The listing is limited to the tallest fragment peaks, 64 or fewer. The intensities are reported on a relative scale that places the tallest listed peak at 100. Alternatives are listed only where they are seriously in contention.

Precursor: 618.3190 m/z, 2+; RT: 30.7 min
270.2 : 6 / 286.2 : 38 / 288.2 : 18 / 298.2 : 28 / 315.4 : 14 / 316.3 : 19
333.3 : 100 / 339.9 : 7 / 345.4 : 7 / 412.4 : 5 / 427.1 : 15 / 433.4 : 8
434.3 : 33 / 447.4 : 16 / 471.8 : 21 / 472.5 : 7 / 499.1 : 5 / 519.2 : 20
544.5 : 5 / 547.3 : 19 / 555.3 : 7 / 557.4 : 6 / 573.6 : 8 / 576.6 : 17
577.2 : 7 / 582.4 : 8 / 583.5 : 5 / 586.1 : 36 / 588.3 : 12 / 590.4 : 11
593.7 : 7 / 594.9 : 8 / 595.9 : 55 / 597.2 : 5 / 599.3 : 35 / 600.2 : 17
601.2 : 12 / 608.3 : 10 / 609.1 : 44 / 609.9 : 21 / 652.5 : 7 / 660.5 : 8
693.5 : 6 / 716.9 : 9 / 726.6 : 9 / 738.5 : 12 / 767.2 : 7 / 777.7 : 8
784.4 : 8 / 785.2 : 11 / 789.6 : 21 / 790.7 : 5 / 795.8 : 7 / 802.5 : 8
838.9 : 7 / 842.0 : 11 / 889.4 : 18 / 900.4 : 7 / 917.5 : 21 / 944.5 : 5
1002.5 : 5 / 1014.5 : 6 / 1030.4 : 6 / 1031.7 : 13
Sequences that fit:
#1 M[Oxidation]GNQELISLSK (0.99)
Formula: C51H90N14O19S; Intensity explained: 24%; Cleavages seen: 8 of 10; Observed mass: 1234.623 Da
Interpreted peaks: y4 at 434.3 | y5 +I at 547.3 | y6 +L at 660.5 | y7 +E at 789.6 | y8 +Q at 917.5 | y9 +N at 1031.7 | b4 at 447.4 | b7 +ELI at 802.5 | b8 +S at 889.4 | b9 +L at 1002.5 | y9-NH3 at 1014.5 | b7-H2O at 784.4 | precursor-H2O²⁺ at 609.1 | y7 13C at 790.7

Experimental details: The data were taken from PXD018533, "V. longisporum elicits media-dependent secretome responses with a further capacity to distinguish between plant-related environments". The material is from Verticillium longisporum. Peptides were generated by digestion with trypsin. The mass spectrometer used was LTQ Orbitrap Velos, with CID as the fragmentation method. Fragment tolerance: 0.5 m/z.